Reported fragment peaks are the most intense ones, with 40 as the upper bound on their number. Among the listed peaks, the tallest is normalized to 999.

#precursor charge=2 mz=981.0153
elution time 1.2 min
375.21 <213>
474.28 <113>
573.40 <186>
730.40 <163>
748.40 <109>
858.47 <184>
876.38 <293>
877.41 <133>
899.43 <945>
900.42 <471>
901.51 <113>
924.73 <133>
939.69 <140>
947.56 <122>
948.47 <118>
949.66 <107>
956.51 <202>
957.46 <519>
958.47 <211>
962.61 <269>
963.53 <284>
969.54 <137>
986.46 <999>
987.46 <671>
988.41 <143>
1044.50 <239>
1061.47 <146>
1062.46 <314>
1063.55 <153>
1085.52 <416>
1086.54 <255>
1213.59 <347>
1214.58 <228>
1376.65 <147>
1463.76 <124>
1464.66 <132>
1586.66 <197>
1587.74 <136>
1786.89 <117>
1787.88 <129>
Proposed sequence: VVN[+0.9840]IASYQVSPNDVVSIR 90%
Molecular formula: C86H141N23O29
Calculated monoisotopic mass: 1960.0266 Da
Error: -5.4 ppm
Bond coverage: 10 of 17
Stretches of unproven order: V1-A5, P11-D13, S16-I17
Peak identities:
375.21 y3
474.28 y4
573.40 y5
730.40 b7-H2O
748.40 b7
858.47 b8-H2O
876.38 b8
877.41 b8 iso1
899.43 y8
900.42 y8 iso1
957.46 b9-H2O
969.54 y9-NH3
986.46 y9
987.46 y9 iso1
1044.50 b10-H2O
1062.46 b10
1063.55 b10 iso1
1085.52 y10
1086.54 y10 iso1
1213.59 y11
1214.58 y11 iso1
1376.65 y12
1463.76 y13
1464.66 y13 iso1
1586.66 b15
1587.74 b15 iso1
1786.89 b17
1787.88 b17 iso1

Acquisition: Proteolysis was carried out with trypsin. Recorded on LTQ Orbitrap Velos. Expect fragment mass errors of up to 0.5 m/z.